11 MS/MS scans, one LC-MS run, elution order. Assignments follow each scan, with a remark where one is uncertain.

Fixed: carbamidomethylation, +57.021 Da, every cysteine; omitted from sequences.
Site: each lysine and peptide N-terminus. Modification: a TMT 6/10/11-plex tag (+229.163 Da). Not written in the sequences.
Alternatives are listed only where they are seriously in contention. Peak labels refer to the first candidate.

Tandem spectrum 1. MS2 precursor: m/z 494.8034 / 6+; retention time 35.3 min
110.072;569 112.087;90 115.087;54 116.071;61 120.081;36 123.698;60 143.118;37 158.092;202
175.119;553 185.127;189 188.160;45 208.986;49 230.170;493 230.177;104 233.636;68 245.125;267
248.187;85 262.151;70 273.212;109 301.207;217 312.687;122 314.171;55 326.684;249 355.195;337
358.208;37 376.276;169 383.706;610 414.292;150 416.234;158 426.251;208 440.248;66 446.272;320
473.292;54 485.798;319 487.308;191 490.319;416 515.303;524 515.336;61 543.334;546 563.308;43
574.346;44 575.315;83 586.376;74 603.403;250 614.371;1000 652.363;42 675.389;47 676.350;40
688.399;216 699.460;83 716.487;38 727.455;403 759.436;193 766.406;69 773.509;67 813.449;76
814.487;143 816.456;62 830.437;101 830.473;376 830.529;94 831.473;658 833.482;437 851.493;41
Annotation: 112.09 Imm-R-NH3 | 120.08 Imm-F | 158.09 y1-NH3 | 175.12 y1 | 230.17 intact tag | 273.21 a1 | 301.21 b1 | 314.17 int DVV | 416.23 b2 | 487.31 a3 | 515.30 b3 | 586.38 a4 | 614.37 b4 | 699.46 a5 | 727.46 b5
Leading candidate: ADVVLLTASGPAVKRITFSPPLPR
Estimated confidence: moderate
Probably mixed in: EGVHGGLINK [z=3] - 376.28 y1 | 490.32 y2 | 603.40 y3 | 652.36 b4 | 716.49 y4 | 766.41 b6 | 773.51 y5 | 830.53 y6

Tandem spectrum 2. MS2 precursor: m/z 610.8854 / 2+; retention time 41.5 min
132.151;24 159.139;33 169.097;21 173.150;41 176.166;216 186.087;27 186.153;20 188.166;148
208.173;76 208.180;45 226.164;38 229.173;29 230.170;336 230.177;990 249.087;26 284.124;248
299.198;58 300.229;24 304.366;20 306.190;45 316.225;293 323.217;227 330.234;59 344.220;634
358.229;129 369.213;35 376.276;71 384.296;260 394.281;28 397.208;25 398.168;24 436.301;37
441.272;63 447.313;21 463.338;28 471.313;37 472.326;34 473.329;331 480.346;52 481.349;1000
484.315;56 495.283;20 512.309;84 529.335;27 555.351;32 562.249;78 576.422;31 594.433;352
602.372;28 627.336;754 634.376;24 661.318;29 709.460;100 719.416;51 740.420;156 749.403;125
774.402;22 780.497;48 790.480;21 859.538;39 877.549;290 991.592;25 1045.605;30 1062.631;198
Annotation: none made
Leading candidate: not identified

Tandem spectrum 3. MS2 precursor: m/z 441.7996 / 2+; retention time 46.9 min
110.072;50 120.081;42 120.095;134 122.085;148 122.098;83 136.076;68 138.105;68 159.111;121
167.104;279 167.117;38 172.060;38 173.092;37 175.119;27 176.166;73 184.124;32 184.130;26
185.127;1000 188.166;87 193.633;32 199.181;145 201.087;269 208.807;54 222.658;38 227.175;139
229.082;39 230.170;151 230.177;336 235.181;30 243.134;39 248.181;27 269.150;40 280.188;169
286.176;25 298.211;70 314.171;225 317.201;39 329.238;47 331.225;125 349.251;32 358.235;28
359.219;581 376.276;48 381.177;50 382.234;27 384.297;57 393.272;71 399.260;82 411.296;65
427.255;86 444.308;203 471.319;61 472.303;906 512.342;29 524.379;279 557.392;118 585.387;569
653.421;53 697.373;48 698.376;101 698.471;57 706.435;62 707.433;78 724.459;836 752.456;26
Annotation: none made
Leading candidate: no confident match

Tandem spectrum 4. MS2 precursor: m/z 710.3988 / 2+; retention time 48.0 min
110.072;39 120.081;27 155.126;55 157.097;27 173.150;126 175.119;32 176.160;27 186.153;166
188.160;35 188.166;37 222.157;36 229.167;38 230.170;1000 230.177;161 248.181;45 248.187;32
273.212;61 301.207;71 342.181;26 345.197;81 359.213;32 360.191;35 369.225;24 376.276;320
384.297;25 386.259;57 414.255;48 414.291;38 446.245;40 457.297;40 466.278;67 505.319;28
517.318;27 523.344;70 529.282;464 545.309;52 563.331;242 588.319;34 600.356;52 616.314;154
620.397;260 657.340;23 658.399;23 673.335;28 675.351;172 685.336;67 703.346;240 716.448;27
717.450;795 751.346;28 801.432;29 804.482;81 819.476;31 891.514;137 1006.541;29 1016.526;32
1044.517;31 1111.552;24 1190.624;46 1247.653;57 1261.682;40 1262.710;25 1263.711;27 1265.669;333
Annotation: none made
Leading candidate: unknown

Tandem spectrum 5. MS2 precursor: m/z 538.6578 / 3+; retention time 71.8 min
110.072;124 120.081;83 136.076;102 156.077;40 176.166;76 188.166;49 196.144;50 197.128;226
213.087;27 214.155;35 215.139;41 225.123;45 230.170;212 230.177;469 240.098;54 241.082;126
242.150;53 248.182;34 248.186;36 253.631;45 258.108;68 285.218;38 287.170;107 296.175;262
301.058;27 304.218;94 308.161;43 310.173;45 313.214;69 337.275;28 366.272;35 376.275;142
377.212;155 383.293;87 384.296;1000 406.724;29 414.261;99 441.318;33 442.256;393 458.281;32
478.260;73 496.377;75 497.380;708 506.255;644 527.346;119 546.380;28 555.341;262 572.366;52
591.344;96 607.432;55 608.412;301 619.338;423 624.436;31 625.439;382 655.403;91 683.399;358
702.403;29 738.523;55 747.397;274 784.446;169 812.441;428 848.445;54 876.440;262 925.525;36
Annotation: none made
Leading candidate: unassigned

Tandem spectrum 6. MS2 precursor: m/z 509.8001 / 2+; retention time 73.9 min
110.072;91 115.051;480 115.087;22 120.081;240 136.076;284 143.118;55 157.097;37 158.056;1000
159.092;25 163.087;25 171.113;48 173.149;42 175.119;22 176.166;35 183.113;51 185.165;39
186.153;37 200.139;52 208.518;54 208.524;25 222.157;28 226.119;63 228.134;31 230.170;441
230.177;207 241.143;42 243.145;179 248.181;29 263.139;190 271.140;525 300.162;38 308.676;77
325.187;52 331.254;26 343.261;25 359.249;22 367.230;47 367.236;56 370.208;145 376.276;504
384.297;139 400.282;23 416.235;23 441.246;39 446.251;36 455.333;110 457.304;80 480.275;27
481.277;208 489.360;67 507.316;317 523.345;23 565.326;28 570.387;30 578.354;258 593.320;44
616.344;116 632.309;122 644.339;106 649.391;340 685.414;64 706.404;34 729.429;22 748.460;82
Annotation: none made
Leading candidate: no confident match

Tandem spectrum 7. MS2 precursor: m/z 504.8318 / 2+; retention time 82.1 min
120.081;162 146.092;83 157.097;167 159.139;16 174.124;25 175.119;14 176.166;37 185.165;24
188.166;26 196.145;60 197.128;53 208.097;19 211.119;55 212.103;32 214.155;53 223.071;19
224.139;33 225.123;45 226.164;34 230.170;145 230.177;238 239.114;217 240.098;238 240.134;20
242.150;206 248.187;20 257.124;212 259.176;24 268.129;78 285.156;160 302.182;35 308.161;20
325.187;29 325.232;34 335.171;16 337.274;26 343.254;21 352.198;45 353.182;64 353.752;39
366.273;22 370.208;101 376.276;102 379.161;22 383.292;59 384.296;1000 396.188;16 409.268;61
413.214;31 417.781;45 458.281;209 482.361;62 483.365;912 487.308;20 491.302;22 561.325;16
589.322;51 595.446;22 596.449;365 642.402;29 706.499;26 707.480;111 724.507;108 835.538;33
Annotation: none made
Leading candidate: no reliable match

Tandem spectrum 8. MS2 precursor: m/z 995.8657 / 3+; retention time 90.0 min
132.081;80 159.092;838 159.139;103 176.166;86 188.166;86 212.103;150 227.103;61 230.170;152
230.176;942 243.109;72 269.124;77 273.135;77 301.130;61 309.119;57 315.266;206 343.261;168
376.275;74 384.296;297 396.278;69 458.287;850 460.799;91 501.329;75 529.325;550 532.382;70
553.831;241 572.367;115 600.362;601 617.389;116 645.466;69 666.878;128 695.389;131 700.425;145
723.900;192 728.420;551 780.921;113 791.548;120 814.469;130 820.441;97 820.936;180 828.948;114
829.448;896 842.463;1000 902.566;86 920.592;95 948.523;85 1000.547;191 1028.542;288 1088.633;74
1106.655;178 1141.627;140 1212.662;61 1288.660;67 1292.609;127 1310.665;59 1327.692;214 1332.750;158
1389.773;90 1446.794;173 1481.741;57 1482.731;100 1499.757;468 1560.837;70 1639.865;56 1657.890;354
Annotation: none made
Leading candidate: not identified

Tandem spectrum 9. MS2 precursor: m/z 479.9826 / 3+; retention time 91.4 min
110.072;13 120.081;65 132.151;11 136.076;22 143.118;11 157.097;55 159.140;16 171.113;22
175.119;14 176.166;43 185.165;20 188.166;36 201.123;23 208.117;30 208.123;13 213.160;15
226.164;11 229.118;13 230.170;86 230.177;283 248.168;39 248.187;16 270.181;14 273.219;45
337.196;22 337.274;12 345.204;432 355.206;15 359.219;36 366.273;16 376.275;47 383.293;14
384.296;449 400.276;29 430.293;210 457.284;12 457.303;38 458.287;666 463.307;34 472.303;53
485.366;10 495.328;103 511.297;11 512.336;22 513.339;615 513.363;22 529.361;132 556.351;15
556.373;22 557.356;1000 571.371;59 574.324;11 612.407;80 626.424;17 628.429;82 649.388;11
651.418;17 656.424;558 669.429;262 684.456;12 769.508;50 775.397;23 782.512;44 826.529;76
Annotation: 110.07 Imm-H | 230.17 intact tag | 359.22 b1 | 376.28 y1 | 472.30 b2 | 628.43 a4 | 656.42 b4 | 669.43 y3 | 769.51 b5 | 782.51 y4
Leading candidate: EIAILHRK
Estimated confidence: very low

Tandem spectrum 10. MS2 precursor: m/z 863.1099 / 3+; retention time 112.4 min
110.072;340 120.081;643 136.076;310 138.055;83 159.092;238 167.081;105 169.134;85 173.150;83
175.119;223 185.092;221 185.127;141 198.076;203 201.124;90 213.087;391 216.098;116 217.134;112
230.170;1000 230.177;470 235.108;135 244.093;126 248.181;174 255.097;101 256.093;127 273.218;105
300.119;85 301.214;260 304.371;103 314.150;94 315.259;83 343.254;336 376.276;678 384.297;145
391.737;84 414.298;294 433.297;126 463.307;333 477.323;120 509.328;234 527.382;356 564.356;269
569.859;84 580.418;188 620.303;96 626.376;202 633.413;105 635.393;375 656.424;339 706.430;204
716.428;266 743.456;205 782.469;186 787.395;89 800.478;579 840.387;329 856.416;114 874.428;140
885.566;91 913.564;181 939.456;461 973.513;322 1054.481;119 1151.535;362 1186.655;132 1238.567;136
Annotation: none made
Leading candidate: not identified

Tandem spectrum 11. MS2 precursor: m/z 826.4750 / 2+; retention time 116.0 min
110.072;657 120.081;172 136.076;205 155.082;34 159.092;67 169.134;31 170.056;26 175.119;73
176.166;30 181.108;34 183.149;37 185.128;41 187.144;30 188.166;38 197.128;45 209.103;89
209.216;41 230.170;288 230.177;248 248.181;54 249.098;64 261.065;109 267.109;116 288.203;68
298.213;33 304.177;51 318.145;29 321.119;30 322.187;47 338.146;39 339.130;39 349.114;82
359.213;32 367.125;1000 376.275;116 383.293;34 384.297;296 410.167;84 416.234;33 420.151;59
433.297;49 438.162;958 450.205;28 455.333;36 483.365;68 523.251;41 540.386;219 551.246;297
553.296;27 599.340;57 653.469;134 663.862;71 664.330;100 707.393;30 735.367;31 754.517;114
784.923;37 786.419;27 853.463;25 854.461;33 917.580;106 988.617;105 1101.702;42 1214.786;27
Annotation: none made
Leading candidate: not identified

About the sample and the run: The sample was prepared from Homo sapiens. Recorded for this sample: run type: fraction series; material: cells; fraction: 4. Digestion enzyme: trypsin. Instrument: Q Exactive HF; fragmentation: HCD.